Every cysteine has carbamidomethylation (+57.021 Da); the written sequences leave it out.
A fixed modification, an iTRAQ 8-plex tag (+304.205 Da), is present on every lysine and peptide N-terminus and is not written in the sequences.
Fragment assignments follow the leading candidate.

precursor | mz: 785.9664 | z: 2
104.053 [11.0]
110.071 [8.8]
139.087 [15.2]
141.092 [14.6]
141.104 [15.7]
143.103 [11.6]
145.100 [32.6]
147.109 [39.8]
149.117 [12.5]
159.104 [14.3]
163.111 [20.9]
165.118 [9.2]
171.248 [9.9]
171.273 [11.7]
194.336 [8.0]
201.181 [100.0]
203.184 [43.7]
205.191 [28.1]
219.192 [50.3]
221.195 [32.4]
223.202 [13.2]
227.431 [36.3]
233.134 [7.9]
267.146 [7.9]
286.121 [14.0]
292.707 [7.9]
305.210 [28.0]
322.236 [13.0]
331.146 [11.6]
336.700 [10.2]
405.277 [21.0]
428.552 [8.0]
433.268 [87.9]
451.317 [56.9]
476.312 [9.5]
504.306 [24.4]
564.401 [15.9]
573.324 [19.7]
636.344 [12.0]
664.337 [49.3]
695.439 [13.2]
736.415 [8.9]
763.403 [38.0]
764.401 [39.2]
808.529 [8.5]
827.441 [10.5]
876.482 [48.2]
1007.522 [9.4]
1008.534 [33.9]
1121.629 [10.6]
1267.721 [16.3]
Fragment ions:
451.317 y1 +K
564.401 y2 +I
695.439 y3 +M
808.529 y4 +L
433.268 b1 +Q
504.306 b2 +A
664.337 b3 +C
763.403 b4 +V
876.482 b5 +L
1007.522 b6 +M
1121.629 y7-NH3
405.277 a1
476.312 a2
636.344 a3
104.053 imm M
305.210 cleaved tag
Leading candidate: QACVLMIK
Posterior probability: 0.99
Runners-up: -
Modifications: only the fixed ones
Calculated monoisotopic mass: 1569.9196 Da
Mass error: -0.9 ppm
Residues whose order the peaks leave open: none

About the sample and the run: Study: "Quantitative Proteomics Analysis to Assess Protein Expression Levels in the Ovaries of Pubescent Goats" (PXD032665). The sample material stems from Capra hircus. Digestion was done with trypsin. The spectra were recorded on Q Exactive HF.